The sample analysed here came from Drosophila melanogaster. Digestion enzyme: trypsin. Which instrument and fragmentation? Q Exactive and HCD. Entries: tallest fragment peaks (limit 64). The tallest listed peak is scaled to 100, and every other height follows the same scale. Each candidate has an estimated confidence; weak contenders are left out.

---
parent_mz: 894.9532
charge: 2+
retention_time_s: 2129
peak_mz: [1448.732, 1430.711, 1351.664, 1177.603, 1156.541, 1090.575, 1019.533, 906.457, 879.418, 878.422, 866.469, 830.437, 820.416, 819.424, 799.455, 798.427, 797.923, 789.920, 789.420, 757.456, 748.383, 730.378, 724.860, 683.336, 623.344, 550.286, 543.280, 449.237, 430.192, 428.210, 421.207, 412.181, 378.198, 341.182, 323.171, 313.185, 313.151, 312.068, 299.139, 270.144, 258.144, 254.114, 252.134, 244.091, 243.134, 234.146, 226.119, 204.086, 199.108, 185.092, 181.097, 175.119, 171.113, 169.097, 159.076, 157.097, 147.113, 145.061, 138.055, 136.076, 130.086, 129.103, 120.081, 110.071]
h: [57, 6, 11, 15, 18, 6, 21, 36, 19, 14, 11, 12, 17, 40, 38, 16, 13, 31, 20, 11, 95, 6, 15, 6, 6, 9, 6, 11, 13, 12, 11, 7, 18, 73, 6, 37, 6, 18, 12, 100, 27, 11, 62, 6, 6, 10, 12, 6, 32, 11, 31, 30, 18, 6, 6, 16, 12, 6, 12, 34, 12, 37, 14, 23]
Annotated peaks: b3 at 270.14 | y8 at 748.38 | b4 at 341.18 | b3-H2O at 252.13 | y16 at 1448.73 | y9 at 819.42 | y1-H2O at 129.10 | a4 at 313.19 | y10 at 906.46 | b2 at 199.11 | b2-H2O at 181.10 | y11 at 1019.53 | y4 at 378.20 | a2 at 171.11 | int PS-CO at 157.10 | y13 at 1177.60 | y16++ at 724.86 | int PSSSA at 430.19 | y1 at 147.11 | y1-NH3 at 130.09 | y15 at 1351.66 | y5 at 449.24 | int PS at 185.09 | y2 at 234.15 | y6 at 550.29 | int SA at 159.08 | y8-H2O at 730.38 | y12 at 1090.58 | int PSSSAL at 543.28 | int GS at 145.06 | y16-H2O at 1430.71 | b4-H2O at 323.17 | int AP at 169.10
Possible peptides:
  PTAAPSSSALSAPTTAGSSK (very high)
Modified residues: none; Chemical formula: C74H125N21O30; Calculated mass: 1787.8901 Da; Mass error: +1.0 ppm; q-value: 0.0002; Protein: Transcription elongation factor B polypeptide 3 (EloA, Q9VCP0); Neutral mass: 1787.892 Da